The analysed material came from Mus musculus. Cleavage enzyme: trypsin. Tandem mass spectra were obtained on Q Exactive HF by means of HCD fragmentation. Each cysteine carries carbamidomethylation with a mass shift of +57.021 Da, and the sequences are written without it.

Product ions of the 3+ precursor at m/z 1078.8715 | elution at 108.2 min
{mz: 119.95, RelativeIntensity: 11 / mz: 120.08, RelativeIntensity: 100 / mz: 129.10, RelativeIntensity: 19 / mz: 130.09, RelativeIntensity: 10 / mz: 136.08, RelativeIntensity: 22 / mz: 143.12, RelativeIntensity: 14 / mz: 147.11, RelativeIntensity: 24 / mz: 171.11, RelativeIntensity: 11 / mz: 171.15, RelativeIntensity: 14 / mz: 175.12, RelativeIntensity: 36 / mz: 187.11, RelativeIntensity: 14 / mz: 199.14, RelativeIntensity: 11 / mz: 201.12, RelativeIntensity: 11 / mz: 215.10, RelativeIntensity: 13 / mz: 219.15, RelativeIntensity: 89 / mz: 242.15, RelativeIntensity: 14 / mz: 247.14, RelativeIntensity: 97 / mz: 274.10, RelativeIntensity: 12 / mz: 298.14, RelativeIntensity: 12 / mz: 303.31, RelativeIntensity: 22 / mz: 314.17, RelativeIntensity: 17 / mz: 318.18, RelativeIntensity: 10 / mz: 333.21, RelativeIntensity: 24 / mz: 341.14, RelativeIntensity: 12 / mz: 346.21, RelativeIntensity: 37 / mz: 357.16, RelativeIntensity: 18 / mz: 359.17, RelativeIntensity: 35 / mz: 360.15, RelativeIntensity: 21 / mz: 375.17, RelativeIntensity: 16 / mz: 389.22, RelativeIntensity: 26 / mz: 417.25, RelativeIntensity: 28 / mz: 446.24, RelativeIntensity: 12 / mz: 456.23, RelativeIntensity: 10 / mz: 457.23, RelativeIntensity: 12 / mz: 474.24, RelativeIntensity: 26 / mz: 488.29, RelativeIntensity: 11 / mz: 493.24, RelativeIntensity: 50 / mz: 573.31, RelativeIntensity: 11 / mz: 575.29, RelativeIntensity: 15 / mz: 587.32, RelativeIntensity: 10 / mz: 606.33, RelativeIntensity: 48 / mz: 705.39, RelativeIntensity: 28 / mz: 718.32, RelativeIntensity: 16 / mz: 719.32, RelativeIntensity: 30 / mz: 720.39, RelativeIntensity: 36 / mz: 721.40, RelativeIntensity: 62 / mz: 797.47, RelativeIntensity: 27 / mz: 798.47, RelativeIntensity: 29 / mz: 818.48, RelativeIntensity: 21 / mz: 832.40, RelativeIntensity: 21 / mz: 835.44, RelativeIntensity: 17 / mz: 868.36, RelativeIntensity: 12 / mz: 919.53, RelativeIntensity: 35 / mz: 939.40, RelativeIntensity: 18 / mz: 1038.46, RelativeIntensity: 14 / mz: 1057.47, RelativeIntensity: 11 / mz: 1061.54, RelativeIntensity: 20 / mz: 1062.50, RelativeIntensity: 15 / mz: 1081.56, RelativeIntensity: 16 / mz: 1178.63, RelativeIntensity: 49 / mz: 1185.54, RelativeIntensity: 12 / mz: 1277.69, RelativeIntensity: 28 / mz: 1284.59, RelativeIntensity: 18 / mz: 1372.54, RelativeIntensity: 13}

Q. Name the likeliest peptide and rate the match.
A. FVVAAGEDMHQVTDGSVDVVVCTLVLCSVK
Estimated probability: 99%

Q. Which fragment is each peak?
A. 120.08 = imm F; 247.14 = b2; 219.15 = a2; 493.24 = y4; 1178.63 = y10; 606.33 = y5; 346.21 = b3; 919.53 = y8; 705.39 = y6; 417.25 = b4; 1277.69 = y11; 474.24 = internal VCTL; 333.21 = y3; 147.11 = y1; 818.48 = y7; 1061.54 = y9-H2O; 129.10 = y1-H2O; 1284.59 = b12; 357.16 = internal CTL-H2O; 314.17 = internal VDV; 375.17 = internal CTL; 187.11 = internal SV; 143.12 = internal VA-CO; 242.15 = internal VAA; 171.15 = internal VV-CO; 215.10 = internal VD; 274.10 = internal TDG; 1185.54 = b11; 171.11 = internal VA; 201.12 = internal VT; 488.29 = b5; 199.14 = internal VV; 1057.47 = b10; 130.09 = y1-NH3

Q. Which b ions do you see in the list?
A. b2, b3, b4, b5, b10, b11 and b12.